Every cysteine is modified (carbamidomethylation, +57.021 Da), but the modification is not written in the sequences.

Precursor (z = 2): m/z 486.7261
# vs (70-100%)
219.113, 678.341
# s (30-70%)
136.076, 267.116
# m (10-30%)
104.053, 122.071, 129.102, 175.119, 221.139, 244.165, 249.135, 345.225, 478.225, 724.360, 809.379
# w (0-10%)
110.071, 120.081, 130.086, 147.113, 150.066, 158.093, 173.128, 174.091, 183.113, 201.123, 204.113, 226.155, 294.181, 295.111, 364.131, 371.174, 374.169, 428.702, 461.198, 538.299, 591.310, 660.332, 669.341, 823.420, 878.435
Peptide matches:
* YMSISSER [0.99]
Modifications: none | Formula: C40H65N11O15S | Calculated mass: 971.4382 Da | Precursor error: -0.6 ppm | Bonds covered: 5 of 7 | Precursor neutral mass: 971.438 Da
Peak assignments: 104.053 [imm M], 136.076 [imm Y], 158.093 [y1-NH3+], 173.128 [internal SI-CO], 175.119 [y1+], 183.113 [internal SI-H2O], 201.123 [internal SI], 267.116 [a2+], 295.111 [b2+], 364.131 [b3-H2O+], 374.169 [y3-NH3+], 461.198 [y4-NH3+], 478.225 [y4+], 591.310 [y5+], 660.332 [y6-H2O+], 678.341 [y6+], 809.379 [y7+]

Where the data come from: Sample origin: Salmo salar. Experimental condition: material: blood serum. Protease for the digest: trypsin. How were the spectra acquired? On Q Exactive, using HCD.